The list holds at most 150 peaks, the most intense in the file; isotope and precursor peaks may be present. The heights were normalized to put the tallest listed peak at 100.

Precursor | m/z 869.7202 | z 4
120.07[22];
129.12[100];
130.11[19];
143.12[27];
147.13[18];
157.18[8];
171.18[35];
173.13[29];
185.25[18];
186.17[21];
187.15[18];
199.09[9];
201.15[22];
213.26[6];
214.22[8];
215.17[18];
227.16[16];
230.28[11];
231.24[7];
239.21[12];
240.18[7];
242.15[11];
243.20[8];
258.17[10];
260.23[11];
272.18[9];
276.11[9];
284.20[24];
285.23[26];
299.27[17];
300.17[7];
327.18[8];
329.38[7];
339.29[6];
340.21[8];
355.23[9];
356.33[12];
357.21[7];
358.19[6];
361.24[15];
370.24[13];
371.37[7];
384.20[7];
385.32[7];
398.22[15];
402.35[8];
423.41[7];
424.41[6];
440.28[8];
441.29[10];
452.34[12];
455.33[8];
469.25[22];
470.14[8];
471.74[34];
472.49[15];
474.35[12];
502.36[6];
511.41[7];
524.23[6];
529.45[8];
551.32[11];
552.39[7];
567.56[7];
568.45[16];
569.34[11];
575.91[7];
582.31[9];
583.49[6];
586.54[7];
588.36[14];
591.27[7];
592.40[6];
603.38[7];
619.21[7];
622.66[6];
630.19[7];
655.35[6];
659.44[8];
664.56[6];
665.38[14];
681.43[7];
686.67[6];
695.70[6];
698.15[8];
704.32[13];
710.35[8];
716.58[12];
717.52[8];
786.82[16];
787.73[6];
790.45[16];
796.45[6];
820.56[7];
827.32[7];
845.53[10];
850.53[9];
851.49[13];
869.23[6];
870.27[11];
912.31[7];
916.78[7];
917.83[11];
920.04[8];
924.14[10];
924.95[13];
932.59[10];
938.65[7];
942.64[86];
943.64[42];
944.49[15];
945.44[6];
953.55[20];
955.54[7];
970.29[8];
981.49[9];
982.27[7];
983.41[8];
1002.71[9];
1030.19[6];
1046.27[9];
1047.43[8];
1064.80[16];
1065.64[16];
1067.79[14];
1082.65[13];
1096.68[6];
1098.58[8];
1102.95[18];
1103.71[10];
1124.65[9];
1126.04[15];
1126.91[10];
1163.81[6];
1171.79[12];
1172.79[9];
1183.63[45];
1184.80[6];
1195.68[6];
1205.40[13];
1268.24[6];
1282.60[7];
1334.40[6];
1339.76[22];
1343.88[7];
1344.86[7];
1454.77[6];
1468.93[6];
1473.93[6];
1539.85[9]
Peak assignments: y1-18 = 129.12, y8 = 942.64, y8 isotope = 943.64, b2 = 171.18, y8^2+ = 471.74, a2 = 143.12, b3 = 284.20, b5 = 469.25, immonium F = 120.07, y1 = 147.13, b6 = 568.45, y3 = 361.24, b10 = 1067.79, y6 = 716.58, y4 = 474.35, y10 = 1171.79, b6-17 = 551.32, y2 = 260.23, a5 = 441.29, y7 = 845.53, y16^2+ = 924.14, y18^2+ = 1046.27, b4 = 355.23, y17^2+ = 981.49, y10 isotope = 1172.79, b11 = 1124.65, y15^2+ = 850.53, b5 isotope = 470.14, y5 = 603.38, b7 = 681.43, b9 = 938.65, y12 = 1343.88, y7^2+ = 423.41
Possible sequences:
- VAIANVLKEEGFIEDFKVEGDTKPELELTLK isolated at M+1, probability 70%
Neutral mass: 3474.852 Da (M+1 peak)

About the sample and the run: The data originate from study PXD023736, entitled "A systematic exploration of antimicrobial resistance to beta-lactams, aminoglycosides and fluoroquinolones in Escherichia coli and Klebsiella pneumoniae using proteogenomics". The sample is from Escherichia coli. Sample conditions: material: cell pellet; medium: Mueller-Hinton II broth; time: overnight culture. The protein sample was treated with trypsin for digestion. For these measurements the instrument was Orbitrap Fusion Lumos and fragmentation was done by HCD. Expect fragment mass errors of up to 0.5 m/z.